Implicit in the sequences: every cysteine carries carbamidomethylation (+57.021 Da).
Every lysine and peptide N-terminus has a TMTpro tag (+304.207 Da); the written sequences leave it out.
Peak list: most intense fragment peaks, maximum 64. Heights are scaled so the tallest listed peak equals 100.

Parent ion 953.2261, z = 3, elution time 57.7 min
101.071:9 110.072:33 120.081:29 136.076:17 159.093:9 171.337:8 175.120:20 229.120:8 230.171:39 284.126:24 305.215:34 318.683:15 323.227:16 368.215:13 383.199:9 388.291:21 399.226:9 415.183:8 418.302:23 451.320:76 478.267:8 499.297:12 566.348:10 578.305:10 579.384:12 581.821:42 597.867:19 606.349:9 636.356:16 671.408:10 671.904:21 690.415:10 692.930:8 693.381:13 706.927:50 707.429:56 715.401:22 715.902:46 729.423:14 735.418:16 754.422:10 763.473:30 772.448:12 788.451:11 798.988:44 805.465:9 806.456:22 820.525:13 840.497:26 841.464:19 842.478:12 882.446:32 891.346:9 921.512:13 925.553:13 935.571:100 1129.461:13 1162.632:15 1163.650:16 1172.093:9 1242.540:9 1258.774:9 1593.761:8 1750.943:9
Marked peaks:
- Q immonium, 101.071
- F immonium, 120.081
- Y immonium, 136.076
- intact tag, 305.215
- b1+, 418.302
- y1+, 451.320
- y2+, 579.384
- b5++, 597.867
- b6++, 671.408
- y3-NH3+, 690.415
- b7++, 706.927
- y3+, 707.429
- b8++, 763.473
- b9++, 798.988
- y4+, 820.525
Best candidate: LSKEQFALAMYFIQQK
Certainty: 0.99
PTMs: only the fixed ones | Mass error: +6.0 ppm | Matched intensity: 33% | Bonds covered: 10 of 15 | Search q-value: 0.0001 | Order taken from the database: S2-Q5, M10-F12

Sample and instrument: This one is from Mus musculus. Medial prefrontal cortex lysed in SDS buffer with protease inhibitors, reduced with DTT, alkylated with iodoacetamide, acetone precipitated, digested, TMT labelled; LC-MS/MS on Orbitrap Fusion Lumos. Conditions of this sample: material: medial prefrontal cortex. The proteins were cleaved with trypsin. The peptides were measured on Orbitrap Fusion Lumos.